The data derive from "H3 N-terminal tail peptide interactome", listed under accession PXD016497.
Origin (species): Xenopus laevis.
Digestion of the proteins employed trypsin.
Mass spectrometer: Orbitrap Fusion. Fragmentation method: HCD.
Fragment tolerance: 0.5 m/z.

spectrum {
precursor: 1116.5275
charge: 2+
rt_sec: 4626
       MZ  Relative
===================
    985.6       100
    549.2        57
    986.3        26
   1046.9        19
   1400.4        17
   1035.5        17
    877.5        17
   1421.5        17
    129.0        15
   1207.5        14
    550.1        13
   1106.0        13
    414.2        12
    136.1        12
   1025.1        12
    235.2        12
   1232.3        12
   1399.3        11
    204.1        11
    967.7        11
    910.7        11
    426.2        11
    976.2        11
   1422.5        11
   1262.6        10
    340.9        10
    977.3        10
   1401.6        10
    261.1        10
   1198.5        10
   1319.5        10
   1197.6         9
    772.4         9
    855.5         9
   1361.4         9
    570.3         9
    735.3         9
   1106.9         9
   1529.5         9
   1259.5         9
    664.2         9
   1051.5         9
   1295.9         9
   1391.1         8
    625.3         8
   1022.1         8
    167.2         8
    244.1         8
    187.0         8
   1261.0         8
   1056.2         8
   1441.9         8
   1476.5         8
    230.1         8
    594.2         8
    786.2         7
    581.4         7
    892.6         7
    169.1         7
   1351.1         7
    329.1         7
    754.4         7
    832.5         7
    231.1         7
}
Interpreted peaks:
* 129.0 = y1-H2O
* 187.0 = y2-NH3
* 204.1 = y2
* 235.2 = a2
* 549.2 = y5
* 550.1 = y5 isotope
* 664.2 = y6
* 735.3 = y7
* 832.5 = b8
* 877.5 = y9
* 985.6 = y20++
* 1035.5 = y11
* 1197.6 = b11
* 1198.5 = y12
* 1400.4 = y14
* 1401.6 = y14 isotope
Ranking:
1. YVPGSSLQSDYSAAAADPFTGK: 0.90
Chemical formula: C99H146N24O35
Calculated monoisotopic mass: 2231.0382 Da
Share of listed intensity explained: 40%
Protein match: Phospholipase A-2-activating protein (plaa, Q6GM65)
Position in protein: 503-524
Residues the ladder does not order: Y1-V2, P3-Q8, S9-D10, S12-A13, P18-T20, G21-K22